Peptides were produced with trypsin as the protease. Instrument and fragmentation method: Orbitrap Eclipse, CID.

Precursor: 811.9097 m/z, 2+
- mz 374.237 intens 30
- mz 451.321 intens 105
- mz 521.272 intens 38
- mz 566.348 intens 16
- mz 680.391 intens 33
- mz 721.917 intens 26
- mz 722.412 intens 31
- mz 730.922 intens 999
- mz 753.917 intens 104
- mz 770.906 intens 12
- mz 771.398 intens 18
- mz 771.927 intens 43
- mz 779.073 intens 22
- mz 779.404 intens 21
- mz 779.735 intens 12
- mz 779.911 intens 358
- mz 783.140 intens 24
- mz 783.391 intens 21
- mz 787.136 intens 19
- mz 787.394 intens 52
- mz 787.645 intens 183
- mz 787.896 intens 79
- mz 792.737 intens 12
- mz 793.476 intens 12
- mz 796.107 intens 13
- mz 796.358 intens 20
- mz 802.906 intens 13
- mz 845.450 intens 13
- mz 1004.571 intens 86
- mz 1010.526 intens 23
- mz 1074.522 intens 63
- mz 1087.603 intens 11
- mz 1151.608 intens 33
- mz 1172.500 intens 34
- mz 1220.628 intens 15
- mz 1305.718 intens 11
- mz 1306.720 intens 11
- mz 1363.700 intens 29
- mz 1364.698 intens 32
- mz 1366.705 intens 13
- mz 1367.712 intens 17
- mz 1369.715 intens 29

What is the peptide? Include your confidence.
[TMTpro]-S[Phospho]M[Oxidation]PNINDK[TMTpro]
Estimated probability: 0.99

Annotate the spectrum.
- parent-CH4SO 2+, 779.911
- y1, 451.321
- y6, 1004.571
- b7-H3PO4, 1074.522
- b2-H3PO4, 521.272
- b7, 1172.500
- y3, 680.391
- y7, 1151.608
- y2, 566.348
- parent-H2O 2+, 802.906
- b5-H3PO4, 845.450
- y4, 793.476
- y7-CH4SO, 1087.603

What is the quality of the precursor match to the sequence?
With a calculated m/z of 811.9089, the error comes to +1.0 ppm.

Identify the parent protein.
OTU-like cysteine protease (PF3D7_1031400.2, A0A144A039), residues 305 to 312; number of other genes with the same peptide: 1.